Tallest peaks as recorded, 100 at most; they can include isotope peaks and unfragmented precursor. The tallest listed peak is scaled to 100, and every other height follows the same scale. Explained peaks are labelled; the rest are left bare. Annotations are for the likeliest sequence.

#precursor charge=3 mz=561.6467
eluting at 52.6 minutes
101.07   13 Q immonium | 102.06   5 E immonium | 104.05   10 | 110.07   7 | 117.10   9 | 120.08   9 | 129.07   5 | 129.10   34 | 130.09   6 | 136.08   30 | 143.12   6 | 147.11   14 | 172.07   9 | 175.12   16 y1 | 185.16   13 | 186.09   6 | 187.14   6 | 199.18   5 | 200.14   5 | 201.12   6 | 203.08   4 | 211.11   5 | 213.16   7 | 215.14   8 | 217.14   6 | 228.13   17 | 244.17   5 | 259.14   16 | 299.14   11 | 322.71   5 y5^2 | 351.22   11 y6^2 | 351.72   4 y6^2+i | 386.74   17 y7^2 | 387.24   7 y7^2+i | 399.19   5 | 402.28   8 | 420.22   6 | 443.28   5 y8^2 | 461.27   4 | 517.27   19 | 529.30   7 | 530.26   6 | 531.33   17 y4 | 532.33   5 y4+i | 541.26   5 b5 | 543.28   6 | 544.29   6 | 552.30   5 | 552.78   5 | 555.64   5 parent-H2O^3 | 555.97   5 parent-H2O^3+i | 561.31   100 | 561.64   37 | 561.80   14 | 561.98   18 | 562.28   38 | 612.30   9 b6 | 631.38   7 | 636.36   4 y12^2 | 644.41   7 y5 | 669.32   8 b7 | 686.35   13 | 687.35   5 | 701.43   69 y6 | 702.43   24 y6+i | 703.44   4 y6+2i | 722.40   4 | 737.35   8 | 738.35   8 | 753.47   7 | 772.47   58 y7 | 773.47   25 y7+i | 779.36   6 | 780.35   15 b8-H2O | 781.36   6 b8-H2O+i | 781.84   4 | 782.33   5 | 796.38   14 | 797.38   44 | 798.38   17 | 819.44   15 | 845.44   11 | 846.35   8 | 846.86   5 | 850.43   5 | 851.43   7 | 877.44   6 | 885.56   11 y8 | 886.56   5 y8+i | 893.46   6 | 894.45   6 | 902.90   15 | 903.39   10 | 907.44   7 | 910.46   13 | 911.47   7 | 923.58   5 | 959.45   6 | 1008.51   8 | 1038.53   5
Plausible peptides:
- [Gln->pyro-Glu]-QATKEAGEIAGLTVRR (confidence 99%)
Modifications: cyclisation to pyroglutamate on the N-terminus
Chemical formula: C71H123N23O24
Explained intensity: 31%
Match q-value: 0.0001
Protein's organism: Parabacteroides distasonis
Residues the ladder does not order: Q1-K4, T13-R15

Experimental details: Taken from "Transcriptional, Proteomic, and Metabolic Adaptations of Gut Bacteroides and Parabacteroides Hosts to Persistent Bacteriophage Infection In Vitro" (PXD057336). Pellets and lyophilized supernatants were lysed in SDS/TEAB, reduced with DTT, alkylated with IAA and trypsin-digested on S-Trap columns. 1D nanoLC-MS/MS ran on a 75 cm C18 column with a 140 min gradient on an Orbitrap Exploris 480, top-15 DDA. The peptides result from digestion with trypsin. Run on Orbitrap Exploris 480, fragmented with HCD.